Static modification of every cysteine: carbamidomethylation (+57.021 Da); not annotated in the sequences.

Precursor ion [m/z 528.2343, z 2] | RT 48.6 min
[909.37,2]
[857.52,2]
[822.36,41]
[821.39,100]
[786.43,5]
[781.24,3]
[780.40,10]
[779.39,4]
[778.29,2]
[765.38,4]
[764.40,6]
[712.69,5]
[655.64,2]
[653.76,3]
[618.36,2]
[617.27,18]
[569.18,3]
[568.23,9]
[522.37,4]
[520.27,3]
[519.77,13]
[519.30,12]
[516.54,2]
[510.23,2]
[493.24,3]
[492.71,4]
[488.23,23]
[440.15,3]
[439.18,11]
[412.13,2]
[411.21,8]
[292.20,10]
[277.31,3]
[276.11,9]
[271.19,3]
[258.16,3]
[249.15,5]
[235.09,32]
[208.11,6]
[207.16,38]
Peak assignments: y2 +EK = 276.11, y4 +PD = 488.23, y5 +E = 617.27, y6 +F = 764.40, y7 +G = 821.39, y8^2+ +Y = 492.71, b2 +AY = 235.09, b3 +G = 292.20, b4 +F = 439.18, b5 +E = 568.23, b7 +PD = 780.40, b8 +E = 909.37, y2-H2O = 258.16, a2 = 207.16, precursor-H2O^2+ = 519.30, b4 iso1 = 440.15, b5 iso1 = 569.18, y5 iso1 = 618.36, b7 iso1 = 781.24, y7 iso1 = 822.36
Best hit: AYGFEPDEK (very strong)
Monoisotopic mass: 1054.4607 Da
Intensity explained: 81%

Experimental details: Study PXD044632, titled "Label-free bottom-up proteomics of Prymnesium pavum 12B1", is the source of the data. Species: Prymnesium parvum. Sample conditions: strain: 12B1; material: lyophilized cell pellet; extract: tryptic peptides (urea/SDS lysate). Enzyme used for proteolysis: trypsin. The measurements used Orbitrap Fusion as the mass spectrometer and CID for fragmentation. Expect fragment mass errors of up to 0.5 m/z.